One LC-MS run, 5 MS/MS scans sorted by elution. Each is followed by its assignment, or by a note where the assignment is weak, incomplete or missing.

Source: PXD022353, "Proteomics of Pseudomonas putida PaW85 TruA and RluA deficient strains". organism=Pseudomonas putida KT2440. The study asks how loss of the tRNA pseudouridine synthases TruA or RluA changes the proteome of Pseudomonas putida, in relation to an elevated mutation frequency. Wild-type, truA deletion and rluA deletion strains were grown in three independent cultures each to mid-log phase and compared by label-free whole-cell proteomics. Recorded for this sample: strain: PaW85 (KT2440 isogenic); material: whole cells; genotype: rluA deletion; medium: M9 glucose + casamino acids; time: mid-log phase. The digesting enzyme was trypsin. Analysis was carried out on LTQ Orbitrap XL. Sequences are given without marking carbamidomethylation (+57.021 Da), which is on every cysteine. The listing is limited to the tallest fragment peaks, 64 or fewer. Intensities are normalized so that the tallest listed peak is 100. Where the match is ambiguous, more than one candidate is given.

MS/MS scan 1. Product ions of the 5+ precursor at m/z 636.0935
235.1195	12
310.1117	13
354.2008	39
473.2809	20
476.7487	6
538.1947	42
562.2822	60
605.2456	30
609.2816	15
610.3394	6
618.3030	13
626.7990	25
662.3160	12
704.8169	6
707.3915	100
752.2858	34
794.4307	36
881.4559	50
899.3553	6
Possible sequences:
#1 GHN[Deamidated]GGGGVDFFKPHETTNAEGNASSPHNLAR | 85%
PTMs: deamidation on N3
Peak identities:
y4: 473.2809
y5: 610.3394
y6: 707.3915
y6^2: 354.2008
y7: 794.4307
y8: 881.4559
y9^2: 476.7487
y11^2: 562.2822
y12^2: 626.7990
y13^2: 662.3160
b3: 310.1117
b7: 538.1947
b9: 752.2858
b10: 899.3553
b14^2: 704.8169
int(PH): 235.1195

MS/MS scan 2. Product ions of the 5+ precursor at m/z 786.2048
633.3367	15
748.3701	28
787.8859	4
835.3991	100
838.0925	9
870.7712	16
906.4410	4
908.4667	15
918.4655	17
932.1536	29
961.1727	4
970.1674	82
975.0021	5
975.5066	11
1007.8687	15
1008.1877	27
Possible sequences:
#1 KGSGVVTAADIQLDHDVEIVNPDHVIANLASN[Deamidated]GALNMK | 85%
PTMs: deamidation on N32
Peak identities:
y6: 633.3367
y7: 748.3701
y8: 835.3991
y9: 906.4410
b18^2: 918.4655
b19^2: 975.0021
b25^3: 870.7712
b26^3: 908.4667
b27^3: 932.1536
b28^3: 970.1674
b29^3: 1007.8687
b19^2 isotope: 975.5066

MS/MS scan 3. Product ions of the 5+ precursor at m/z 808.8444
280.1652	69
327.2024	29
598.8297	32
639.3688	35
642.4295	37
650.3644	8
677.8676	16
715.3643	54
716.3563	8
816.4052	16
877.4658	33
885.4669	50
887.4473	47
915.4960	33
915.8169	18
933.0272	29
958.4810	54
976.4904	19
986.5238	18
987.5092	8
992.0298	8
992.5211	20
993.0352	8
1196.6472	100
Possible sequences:
#1 IDRLSVVSNKFINTMTQKPTVEQLVPLVATPDQDLK at M+2 | 50%
Peak identities:
y6: 715.3643
y7: 816.4052
y8: 887.4473
y9: 986.5238
y11: 1196.6472
y11^2: 598.8297
b23^3: 877.4658
y12-H2O^2: 639.3688
int(KPT): 327.2024

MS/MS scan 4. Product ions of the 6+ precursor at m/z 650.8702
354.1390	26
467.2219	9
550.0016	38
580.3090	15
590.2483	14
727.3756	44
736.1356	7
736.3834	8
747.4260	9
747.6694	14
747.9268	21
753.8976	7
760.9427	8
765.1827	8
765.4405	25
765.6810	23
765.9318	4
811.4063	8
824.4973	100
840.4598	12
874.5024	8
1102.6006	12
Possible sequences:
#1 TDHILFIASGAFHLSKPSDLVPELQGRLPIRVELK at M+3 | 60%
Peak identities:
y14^2: 824.4973
y14^3: 550.0016
b3: 354.1390
b4: 467.2219
b5: 580.3090
b6: 727.3756
b7: 840.4598

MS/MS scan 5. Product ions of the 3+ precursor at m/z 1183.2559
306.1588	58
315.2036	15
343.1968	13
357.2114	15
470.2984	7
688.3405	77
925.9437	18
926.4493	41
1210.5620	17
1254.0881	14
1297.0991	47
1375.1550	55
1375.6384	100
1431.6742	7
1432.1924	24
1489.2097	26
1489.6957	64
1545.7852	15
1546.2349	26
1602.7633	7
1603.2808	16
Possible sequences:
#1 VSGVLLDLGVSSPQLDDPERGFSFLN[Deamidated]DGPLDMR at M+1 | 50%
#2 VSGVLLDLGVSSPQ[Deamidated]LDDPERGFSFLNDGPLDMR at M+1 | 35%
Peak identities (top candidate):
y2: 306.1588
y6: 688.3405
y21^2: 1210.5620
y22^2: 1254.0881
y25^2: 1375.6384
y26^2: 1432.1924
y27^2: 1489.6957
y28^2: 1546.2349
b4: 343.1968
a4: 315.2036
int(SGVL): 357.2114